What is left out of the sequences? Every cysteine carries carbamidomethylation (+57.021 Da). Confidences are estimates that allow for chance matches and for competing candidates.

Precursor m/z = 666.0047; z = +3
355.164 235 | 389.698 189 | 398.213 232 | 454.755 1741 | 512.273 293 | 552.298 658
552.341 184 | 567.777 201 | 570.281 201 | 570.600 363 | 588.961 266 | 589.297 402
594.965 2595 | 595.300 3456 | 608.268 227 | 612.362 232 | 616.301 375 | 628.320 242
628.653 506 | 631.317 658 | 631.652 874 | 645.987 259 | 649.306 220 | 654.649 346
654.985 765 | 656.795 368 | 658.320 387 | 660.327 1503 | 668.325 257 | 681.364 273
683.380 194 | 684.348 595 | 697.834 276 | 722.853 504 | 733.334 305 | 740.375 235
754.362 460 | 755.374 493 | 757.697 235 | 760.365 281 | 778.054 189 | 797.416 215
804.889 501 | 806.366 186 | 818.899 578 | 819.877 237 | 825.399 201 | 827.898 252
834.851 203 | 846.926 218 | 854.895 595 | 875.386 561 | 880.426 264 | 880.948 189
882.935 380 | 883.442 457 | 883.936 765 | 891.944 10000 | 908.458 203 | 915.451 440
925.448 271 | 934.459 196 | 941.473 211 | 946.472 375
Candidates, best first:
  NVPVRDYEDLKDYIEK (0.99)
Modified residues: none
Chemical formula: C89H138N22O30
Calculated mass: 1994.9949 Da
Error: -1.3 ppm
Share of listed intensity explained: 62%
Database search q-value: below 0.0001
Measured neutral mass: 1994.992 Da
Stretches of unproven order: P3-D6, Y7-E8, K11-D12, Y13-E15
Peak identities: y14(2+) 891.944, y14(3+) 13C 595.300, y14(3+) 594.965, y7(2+) 454.755, parent-NH3(3+) 660.327, y14-H2O(2+) 13C2 883.936, y4 552.298, int. PVRDY 631.317, b12(2+) 722.853, y14-H2O(2+) 13C 883.442, y10(2+) 658.320, y14-H2O(2+) 882.935, y8(2+) 512.273, b6 681.364, b15(2+) 925.448, y6(2+) 398.213, y15(2+) 941.473, y6-NH3(2+) 389.698

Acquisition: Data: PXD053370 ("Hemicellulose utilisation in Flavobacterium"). Organism of origin: Flavobacterium sp. F52. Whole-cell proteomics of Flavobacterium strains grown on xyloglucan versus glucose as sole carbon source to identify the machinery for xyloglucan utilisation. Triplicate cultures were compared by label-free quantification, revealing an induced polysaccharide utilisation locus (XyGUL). Recorded for this sample: strain: DSM2064 (UW101); material: whole cells; medium: minimal A medium with glucose. Digest: trypsin. Note that the instrument was Orbitrap Fusion.